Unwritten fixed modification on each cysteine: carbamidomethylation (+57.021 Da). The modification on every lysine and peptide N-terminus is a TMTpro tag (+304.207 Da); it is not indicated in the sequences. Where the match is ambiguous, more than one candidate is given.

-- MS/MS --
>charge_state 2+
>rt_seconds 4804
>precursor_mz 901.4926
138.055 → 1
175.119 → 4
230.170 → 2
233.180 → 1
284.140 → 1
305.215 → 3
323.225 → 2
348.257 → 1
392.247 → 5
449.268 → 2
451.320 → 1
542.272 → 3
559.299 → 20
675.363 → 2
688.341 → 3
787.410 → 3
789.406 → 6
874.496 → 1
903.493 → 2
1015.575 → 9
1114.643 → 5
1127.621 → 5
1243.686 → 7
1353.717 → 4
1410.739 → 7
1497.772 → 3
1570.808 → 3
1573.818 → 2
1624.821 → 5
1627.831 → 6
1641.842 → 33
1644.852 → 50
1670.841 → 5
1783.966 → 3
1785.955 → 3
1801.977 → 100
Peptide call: SGPENLLVEPWTR, 0.99
Mods: only the fixed ones
Chemical formula: C75[13C]7H129N19[15N]2O24
Precursor error: +0.6 ppm
Backbone bonds with an ion: 8 of 12
Protein: Zinc finger ZZ-type and EF-hand domain containing 1 (Zzef1, D3ZG78)
Protein's organism: Rattus norvegicus
Neutral mass: 1800.971 Da
Order not shown by the fragments: P3-E4, P10-T12
Marked peaks: 175.119 y1, 305.215 whole tag, 392.247 b1, 449.268 b2, 542.272 y4-NH3, 559.299 y4, 675.363 b4, 688.341 y5, 787.410 y6, 789.406 b5, 1015.575 b7, 1114.643 b8, 1127.621 y9, 1243.686 b9, 1353.717 y11, 1410.739 y12, 1801.977 precursor

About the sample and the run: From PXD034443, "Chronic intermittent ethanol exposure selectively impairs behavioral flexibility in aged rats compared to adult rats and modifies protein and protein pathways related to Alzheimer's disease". Origin (species): Rattus norvegicus. Conditions of this sample: material: hippocampus; time: aged (70 weeks old at start); tmt mix: ethanol gavage and water gavage rats; fraction: 1. The proteins had been digested by trypsin. The data come from Q Exactive HF.